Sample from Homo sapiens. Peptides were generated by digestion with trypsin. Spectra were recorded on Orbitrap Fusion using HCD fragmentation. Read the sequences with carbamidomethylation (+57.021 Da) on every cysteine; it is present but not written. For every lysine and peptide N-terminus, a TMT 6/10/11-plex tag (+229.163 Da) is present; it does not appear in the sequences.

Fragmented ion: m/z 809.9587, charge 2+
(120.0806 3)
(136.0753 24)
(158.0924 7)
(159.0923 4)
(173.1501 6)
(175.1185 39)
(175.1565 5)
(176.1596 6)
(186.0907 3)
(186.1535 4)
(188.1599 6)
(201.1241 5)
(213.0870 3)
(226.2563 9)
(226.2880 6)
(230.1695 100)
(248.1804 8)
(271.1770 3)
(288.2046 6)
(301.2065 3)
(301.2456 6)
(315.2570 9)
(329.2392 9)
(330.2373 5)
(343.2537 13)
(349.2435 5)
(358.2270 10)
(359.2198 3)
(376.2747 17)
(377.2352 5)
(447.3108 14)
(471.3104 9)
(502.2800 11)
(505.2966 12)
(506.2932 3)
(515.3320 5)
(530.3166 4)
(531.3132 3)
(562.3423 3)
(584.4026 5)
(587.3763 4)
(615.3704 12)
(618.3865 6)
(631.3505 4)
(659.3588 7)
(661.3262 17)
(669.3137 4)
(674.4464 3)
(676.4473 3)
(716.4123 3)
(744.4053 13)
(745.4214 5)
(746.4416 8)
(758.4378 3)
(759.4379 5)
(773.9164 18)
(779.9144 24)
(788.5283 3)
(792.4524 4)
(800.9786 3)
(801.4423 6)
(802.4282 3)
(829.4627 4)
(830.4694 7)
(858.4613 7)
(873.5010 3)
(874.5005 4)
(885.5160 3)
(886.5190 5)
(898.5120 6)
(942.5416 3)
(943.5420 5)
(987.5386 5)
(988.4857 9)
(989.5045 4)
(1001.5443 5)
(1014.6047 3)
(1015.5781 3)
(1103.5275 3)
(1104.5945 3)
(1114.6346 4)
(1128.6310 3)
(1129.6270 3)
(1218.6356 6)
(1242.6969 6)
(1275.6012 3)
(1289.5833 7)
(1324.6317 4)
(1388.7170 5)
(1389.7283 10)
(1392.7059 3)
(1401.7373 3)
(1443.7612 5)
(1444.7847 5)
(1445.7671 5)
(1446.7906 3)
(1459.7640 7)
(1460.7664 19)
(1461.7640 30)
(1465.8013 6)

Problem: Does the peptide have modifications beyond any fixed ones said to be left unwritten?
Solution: No, there is none to report.

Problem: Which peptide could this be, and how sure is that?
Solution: FQIQQTENIIR
Confidence: 99%
Other candidates: -

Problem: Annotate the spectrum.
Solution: 120.0806 imm(F) | 158.0924 y1-NH3 | 175.1185 y1 | 230.1695 whole tag | 271.1770 y2-NH3 | 288.2046 y2 | 349.2435 a1 | 377.2352 b1 | 505.2966 b2 | 515.3320 y4 | 618.3865 b3 | 745.4214 y6 | 746.4416 b4 | 801.4423 precursor-NH3²⁺ | 874.5005 b5 | 1001.5443 y8 | 1104.5945 b7 | 1114.6346 y9 | 1218.6356 b8 | 1242.6969 y10 | 1444.7847 b10

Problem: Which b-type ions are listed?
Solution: b1, b2, b3, b4, b5, b7, b8 and b10.

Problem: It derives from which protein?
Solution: Nesprin-1 (SYNE1, Q8NF91), residues 8347 to 8357.

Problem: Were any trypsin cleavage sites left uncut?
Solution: Zero.